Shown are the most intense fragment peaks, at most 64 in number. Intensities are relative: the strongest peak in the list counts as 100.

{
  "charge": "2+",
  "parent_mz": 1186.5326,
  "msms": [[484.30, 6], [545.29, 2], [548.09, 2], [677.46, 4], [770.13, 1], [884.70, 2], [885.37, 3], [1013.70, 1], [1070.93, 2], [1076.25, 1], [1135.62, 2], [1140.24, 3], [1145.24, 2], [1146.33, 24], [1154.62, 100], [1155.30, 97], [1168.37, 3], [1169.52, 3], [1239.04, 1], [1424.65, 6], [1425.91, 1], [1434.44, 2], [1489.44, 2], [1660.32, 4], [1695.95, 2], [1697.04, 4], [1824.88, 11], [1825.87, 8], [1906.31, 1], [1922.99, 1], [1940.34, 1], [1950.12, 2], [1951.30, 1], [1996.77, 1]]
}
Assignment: RM(+15.99)EDEGGFPVPQENGQPESPR
Estimated probability: 0.90
Other contenders: none
Formula: C98H150N30O37S | Mass error: +0.3 ppm | Matched intensity: 9% | From protein: Protein FAM83H (FAM83H, Q6ZRV2)
Assignments:
- y17, 1824.88
- y17 13C, 1825.87
- b5, 677.46
- b16-H2O++, 885.37
- y8, 884.70

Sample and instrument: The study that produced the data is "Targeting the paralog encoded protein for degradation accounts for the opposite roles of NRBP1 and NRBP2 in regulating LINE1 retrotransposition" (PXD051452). Sample species: Homo sapiens. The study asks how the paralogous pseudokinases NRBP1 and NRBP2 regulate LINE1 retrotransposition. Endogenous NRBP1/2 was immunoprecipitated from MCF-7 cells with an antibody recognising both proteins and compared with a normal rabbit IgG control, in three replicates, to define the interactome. Sample details: strain: MCF-7; material: cells; extract: immunoprecipitate, in-gel trypsin digest. The protease used was trypsin. The fragment scans are low resolution (about ±0.5 m/z).